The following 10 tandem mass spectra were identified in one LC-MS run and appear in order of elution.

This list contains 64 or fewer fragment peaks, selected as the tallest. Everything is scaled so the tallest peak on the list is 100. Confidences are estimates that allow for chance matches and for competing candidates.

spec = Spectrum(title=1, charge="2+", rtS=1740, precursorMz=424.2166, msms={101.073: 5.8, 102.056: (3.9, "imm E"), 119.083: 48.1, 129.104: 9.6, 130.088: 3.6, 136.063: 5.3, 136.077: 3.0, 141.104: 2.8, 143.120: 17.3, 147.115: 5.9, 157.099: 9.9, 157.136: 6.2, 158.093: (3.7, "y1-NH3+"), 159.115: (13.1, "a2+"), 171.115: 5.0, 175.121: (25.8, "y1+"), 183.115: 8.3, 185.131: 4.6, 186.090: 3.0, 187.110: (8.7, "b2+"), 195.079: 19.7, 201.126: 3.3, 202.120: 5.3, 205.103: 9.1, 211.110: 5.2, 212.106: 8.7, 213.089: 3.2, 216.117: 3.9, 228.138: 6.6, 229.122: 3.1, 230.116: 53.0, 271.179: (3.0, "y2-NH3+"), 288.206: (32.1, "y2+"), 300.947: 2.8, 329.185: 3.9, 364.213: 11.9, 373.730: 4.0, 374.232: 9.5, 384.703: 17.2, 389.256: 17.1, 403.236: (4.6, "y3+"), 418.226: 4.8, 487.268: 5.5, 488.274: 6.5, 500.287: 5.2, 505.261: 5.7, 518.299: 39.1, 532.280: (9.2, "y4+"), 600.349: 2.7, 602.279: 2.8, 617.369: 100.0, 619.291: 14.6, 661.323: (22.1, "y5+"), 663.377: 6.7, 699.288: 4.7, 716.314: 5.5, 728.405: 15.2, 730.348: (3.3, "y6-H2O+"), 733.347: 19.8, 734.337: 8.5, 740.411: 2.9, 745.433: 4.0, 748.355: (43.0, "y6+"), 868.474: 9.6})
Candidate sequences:
#1 VSEEDLR (high, 99%)
Likely co-fragmented peptide: TQVETLR (2+, m/z 423.74): 230.116 (b2+), 329.185 (b3+), 389.256 (y3+), 518.299 (y4+), 617.369 (y5+), 745.433 (y6+)

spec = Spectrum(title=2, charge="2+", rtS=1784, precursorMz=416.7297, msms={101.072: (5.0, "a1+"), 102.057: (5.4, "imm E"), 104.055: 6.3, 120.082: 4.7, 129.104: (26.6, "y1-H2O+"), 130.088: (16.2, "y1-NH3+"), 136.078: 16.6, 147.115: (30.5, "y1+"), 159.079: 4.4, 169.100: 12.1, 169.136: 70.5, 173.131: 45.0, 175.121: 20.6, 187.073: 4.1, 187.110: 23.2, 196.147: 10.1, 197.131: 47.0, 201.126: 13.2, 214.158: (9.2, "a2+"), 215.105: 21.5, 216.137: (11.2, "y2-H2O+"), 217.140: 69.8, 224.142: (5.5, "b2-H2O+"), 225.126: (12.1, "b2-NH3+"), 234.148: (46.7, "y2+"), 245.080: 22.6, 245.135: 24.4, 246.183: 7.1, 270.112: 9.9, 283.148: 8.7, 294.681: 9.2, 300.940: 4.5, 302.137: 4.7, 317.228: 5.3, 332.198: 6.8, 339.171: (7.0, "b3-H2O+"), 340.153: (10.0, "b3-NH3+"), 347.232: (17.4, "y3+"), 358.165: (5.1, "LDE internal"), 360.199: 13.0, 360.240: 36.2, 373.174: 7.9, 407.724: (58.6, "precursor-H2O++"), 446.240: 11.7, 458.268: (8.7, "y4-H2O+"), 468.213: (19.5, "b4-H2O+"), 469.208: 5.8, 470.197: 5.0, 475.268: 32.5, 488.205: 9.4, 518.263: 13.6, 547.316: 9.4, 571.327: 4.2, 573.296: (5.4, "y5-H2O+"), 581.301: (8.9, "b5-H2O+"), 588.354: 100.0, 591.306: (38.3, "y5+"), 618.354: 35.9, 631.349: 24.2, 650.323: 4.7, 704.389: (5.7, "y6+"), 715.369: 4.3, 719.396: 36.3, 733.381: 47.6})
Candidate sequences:
#1 QLDEISK (high, 99%)

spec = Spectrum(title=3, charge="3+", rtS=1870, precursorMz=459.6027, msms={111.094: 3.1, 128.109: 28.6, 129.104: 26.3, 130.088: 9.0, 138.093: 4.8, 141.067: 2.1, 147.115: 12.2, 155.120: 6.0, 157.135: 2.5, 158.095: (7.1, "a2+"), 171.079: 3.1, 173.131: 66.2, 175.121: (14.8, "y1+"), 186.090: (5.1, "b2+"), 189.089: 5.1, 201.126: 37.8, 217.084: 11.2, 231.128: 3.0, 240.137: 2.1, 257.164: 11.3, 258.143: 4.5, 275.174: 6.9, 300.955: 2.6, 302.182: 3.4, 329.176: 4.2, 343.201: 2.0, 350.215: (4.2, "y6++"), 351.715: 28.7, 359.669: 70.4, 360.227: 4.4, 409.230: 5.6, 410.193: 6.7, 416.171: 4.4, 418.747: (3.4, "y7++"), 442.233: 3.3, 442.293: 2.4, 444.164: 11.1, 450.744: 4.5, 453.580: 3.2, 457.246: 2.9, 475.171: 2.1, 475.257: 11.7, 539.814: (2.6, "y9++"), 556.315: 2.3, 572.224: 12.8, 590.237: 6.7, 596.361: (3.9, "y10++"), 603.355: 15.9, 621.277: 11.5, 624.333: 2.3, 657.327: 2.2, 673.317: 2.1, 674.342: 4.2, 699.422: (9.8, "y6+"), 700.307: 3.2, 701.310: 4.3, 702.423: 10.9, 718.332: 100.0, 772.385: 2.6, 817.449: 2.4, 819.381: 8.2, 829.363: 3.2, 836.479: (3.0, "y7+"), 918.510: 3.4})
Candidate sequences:
#1 NAINKHPNISIR (fairly high, 90%)

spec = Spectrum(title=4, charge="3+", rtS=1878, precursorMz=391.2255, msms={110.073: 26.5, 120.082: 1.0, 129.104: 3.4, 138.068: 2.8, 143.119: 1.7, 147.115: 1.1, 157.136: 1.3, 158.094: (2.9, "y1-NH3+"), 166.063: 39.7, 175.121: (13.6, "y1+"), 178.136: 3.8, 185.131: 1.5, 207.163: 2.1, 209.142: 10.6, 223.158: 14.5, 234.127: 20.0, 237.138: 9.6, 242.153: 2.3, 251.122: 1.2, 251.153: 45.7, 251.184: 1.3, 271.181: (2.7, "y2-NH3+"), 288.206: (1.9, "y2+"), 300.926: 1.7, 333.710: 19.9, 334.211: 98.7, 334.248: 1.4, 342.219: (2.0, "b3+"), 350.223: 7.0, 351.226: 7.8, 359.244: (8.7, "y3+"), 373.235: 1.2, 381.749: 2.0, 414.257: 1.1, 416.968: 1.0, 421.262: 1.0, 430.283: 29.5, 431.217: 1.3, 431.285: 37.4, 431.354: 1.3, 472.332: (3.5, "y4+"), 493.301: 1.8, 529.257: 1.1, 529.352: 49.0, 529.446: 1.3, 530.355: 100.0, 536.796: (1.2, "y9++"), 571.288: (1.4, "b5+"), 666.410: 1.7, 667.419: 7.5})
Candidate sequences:
#1 VKNNDELAIR (fairly high, 90%)
Likely co-fragmented peptide: IHVAAIR (2+, m/z 390.25): 251.153 (b2+), 350.223 (b3+), 421.262 (b4+), 430.283 (y4+), 529.352 (y5+), 666.410 (y6+)

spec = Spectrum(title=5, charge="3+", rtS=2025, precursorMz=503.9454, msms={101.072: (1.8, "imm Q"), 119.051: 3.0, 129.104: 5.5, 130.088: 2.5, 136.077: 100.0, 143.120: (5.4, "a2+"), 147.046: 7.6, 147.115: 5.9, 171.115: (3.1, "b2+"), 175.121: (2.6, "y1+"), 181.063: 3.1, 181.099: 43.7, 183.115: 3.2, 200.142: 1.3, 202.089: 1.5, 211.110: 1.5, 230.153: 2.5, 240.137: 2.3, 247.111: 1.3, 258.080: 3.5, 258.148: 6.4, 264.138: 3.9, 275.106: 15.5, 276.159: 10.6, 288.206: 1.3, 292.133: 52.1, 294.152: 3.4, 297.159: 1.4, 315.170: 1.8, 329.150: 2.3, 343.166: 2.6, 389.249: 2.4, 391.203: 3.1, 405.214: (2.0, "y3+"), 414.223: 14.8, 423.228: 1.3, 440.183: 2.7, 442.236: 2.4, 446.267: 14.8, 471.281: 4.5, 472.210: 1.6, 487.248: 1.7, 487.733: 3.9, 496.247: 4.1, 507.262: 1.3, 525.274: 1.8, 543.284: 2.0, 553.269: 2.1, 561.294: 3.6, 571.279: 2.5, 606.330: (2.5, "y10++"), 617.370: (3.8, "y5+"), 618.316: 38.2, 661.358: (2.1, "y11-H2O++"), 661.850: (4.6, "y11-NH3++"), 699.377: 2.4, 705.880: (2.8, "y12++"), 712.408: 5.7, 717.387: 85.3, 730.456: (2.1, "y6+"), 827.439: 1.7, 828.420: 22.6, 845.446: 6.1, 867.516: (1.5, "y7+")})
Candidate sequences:
#1 VAQTNEHILVTER (fairly high, 90%)
Likely co-fragmented peptide: YQVGDGIEK (2+, m/z 504.76): 147.115 (y1+), 276.159 (y2+), 292.133 (b2+), 391.203 (b3+), 446.267 (y4+), 561.294 (y5+), 618.316 (y6+), 717.387 (y7+), 845.446 (y8+)

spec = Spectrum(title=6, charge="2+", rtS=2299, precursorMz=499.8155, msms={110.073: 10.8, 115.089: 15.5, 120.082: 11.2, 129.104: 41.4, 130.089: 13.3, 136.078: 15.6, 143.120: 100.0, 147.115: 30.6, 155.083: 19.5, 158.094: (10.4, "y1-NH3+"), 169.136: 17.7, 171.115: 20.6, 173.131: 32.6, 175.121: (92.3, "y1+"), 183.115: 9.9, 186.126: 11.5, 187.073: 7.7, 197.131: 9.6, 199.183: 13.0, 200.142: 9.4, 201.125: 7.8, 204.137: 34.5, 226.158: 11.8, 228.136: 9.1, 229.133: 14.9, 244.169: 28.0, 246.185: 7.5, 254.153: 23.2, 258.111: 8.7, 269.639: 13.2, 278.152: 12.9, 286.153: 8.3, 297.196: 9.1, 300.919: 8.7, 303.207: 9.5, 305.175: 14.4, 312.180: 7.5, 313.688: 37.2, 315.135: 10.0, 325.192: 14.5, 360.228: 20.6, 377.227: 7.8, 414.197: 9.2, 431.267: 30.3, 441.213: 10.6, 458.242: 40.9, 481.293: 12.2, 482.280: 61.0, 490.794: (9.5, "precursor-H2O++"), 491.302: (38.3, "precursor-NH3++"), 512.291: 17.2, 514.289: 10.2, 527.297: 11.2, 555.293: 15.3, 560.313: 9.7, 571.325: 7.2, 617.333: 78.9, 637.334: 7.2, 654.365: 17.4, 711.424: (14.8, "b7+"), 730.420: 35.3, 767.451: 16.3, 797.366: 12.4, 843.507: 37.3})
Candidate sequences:
#1 RLEAAGLIR (fairly high, 90%)

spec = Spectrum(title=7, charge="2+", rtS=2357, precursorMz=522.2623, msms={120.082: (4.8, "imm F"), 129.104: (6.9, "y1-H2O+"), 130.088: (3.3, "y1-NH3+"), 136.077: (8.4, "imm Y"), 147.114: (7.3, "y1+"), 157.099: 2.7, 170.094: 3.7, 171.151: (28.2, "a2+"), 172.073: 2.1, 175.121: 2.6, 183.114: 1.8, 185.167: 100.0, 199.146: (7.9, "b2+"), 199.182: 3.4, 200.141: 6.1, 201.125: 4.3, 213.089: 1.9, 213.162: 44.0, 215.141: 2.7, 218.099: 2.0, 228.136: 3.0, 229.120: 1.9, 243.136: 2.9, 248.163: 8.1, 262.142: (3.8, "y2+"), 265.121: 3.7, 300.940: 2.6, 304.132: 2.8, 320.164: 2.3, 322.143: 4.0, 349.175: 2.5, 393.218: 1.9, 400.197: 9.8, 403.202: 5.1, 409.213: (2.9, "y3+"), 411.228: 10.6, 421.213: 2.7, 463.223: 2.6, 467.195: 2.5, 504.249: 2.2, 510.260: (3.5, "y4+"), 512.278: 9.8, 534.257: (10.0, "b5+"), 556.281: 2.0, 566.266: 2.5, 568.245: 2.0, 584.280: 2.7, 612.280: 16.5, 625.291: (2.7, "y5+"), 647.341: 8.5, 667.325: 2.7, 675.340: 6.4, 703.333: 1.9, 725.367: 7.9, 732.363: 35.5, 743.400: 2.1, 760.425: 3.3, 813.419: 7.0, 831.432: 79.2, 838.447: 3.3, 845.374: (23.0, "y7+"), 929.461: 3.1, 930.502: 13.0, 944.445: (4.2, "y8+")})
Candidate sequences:
#1 VVGYDTFDK (high, 99%)

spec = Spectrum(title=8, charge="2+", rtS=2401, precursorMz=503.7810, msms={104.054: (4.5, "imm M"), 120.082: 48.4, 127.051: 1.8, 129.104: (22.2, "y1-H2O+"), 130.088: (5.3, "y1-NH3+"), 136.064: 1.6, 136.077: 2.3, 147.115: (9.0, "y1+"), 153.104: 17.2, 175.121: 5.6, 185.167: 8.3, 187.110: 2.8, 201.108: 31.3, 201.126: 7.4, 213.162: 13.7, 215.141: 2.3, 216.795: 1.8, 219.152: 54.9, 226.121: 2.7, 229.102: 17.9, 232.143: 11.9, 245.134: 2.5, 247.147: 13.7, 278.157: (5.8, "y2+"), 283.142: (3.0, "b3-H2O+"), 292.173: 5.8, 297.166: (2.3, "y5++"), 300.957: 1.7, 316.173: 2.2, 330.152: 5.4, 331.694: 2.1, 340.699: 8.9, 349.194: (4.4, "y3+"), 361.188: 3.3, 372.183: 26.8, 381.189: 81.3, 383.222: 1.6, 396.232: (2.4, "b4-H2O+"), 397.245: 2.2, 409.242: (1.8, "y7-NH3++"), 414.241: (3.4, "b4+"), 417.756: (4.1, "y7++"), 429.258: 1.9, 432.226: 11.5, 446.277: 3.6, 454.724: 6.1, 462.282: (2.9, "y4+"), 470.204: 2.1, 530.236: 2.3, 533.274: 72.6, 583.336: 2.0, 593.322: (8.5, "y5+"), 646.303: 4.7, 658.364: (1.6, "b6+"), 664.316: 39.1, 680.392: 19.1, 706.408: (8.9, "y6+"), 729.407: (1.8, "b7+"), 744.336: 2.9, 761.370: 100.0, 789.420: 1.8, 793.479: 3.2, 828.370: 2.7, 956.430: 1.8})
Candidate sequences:
#1 GDKLMLAMK (fairly high, 90%)
Likely co-fragmented peptide: VFPMTAEGR (2+, m/z 504.26): 175.121 (y1+), 232.143 (y2+), 247.147 (b2+), 361.188 (y3+), 432.226 (y4+), 533.274 (y5+), 664.316 (y6+), 761.370 (y7+)

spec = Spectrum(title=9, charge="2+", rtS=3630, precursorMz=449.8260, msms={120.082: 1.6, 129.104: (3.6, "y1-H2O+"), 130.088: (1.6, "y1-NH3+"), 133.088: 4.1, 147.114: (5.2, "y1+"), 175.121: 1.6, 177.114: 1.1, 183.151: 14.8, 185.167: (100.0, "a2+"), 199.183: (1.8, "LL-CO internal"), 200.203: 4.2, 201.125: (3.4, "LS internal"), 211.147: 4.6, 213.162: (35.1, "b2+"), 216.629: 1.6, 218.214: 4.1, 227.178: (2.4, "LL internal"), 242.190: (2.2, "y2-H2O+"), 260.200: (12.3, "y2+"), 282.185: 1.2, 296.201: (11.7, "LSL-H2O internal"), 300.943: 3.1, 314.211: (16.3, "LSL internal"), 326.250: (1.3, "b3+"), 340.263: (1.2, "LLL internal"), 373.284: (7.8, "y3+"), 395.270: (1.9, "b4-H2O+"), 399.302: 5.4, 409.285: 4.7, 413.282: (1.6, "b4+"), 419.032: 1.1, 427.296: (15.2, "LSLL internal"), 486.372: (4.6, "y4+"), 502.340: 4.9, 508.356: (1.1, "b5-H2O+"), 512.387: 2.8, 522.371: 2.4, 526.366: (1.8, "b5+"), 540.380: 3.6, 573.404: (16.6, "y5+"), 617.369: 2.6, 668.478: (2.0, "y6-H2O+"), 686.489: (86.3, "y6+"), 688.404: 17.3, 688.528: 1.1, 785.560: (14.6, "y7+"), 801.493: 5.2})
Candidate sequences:
#1 LVLSLLLK (high, 99%)

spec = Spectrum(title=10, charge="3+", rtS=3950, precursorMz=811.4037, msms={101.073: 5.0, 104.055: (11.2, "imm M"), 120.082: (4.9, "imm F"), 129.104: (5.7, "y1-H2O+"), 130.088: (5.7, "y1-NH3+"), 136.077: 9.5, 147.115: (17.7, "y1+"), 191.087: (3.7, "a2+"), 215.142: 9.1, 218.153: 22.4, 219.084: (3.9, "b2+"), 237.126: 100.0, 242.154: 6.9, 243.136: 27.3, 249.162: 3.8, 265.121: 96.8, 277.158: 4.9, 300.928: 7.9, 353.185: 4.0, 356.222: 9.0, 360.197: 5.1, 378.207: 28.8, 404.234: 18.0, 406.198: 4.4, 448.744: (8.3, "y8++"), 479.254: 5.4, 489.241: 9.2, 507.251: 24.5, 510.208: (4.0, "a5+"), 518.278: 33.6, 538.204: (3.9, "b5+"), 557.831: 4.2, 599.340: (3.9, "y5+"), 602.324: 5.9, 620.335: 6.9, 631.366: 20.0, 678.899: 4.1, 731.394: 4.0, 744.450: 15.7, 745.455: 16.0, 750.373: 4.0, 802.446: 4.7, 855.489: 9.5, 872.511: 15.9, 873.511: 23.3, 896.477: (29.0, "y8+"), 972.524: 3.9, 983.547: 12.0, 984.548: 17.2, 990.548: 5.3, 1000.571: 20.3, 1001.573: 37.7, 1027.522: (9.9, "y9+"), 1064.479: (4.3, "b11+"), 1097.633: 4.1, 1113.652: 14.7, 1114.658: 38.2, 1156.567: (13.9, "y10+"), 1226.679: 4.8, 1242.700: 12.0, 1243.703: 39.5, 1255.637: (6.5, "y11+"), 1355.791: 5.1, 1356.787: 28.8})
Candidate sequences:
#1 MSDGFIGVAADLVEMPAEMHAIK (fairly high, 90%)
Likely co-fragmented peptide: TYLELQQLLNWAK (2+, m/z 810.46): 218.153 (y2+), 265.121 (b2+), 378.207 (b3+), 404.234 (y3+), 507.251 (b4+), 518.278 (y4+), 620.335 (b5+), 631.366 (y5+), 744.450 (y6+), 872.511 (y7+), 1000.571 (y8+), 1113.652 (y9+), 1242.700 (y10+), 1355.791 (y11+)

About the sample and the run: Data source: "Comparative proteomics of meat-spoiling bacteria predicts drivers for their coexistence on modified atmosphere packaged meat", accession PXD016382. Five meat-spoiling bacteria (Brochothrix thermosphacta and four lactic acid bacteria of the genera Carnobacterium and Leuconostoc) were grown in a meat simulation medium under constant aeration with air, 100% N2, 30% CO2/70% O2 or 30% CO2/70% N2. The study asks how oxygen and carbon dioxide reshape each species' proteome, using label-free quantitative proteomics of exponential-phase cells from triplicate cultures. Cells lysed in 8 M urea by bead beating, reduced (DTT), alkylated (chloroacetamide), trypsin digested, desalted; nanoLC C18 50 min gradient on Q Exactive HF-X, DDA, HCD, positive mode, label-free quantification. Sample details: material: bacterial cells; medium: meat simulation medium; time: exponential growth phase. The digesting enzyme was trypsin. Acquisition details: instrument Q Exactive HF-X, fragmentation HCD.